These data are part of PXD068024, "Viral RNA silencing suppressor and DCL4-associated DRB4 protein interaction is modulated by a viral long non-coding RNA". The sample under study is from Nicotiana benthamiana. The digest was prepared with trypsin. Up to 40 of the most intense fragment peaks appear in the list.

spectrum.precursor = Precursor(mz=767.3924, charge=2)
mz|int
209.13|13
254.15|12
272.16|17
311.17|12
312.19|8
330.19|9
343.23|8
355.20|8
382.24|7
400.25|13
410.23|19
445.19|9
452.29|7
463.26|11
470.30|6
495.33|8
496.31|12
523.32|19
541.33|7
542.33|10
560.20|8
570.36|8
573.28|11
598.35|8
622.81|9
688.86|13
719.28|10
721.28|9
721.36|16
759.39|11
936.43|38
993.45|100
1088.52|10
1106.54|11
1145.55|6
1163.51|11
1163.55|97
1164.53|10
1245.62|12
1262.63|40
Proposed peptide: ASIVGIGTDEDSLTR - 90%
Mods: none | Formula: C63H108N18O26 | Theoretical neutral mass: 1532.7682 Da | Matched intensity: 63% | Cleavages seen: 6 of 14 | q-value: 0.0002 | Precursor neutral mass: 1532.770 Da | Order not shown by the fragments: A1-I3, T8-S12, L13-R15
Assigned peaks: 993.45 -> y(9), 1163.55 -> y(11), 1262.63 -> y(12), 936.43 -> y(8), 523.32 -> b(6)-H2O, 272.16 -> b(3), 254.15 -> b(3)-H2O, 1245.62 -> y(12)-NH3, 573.28 -> y(11)-H2O(2+), 1106.54 -> y(10), 1088.52 -> y(10)-H2O, 622.81 -> y(12)-H2O(2+), 445.19 -> int EDSL, 570.36 -> a(7), 598.35 -> b(7), 541.33 -> b(6), 1145.55 -> b(12)